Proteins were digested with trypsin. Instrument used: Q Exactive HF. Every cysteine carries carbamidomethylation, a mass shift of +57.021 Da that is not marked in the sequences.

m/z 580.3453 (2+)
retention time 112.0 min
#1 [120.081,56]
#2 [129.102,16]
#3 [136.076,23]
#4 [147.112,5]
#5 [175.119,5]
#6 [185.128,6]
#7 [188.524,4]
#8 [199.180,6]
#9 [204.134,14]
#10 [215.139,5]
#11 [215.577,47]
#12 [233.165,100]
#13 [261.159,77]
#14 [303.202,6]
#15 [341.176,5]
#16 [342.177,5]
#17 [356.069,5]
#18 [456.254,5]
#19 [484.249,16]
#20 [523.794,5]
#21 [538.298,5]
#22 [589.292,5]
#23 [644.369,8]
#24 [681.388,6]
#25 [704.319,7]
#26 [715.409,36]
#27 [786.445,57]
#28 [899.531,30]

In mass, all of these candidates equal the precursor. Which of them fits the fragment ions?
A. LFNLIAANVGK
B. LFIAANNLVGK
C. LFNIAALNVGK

LFIAANNLVGK, option B. Ion matches (b and y): 6 for A, 8 for B and 6 for C.

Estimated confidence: firm
Interpreted peaks:
m/z 147.11: y1 +K
m/z 204.13: y2 +G
m/z 303.20: y3 +V
m/z 644.37: y6 +NNL
m/z 715.41: y7 +A
m/z 786.45: y8 +A
m/z 899.53: y9 +I
m/z 261.16: b2 +LF
m/z 129.10: y1-H2O
m/z 233.17: a2
m/z 185.13: int. IA
m/z 342.18: int. NNL
m/z 120.08: imm(F)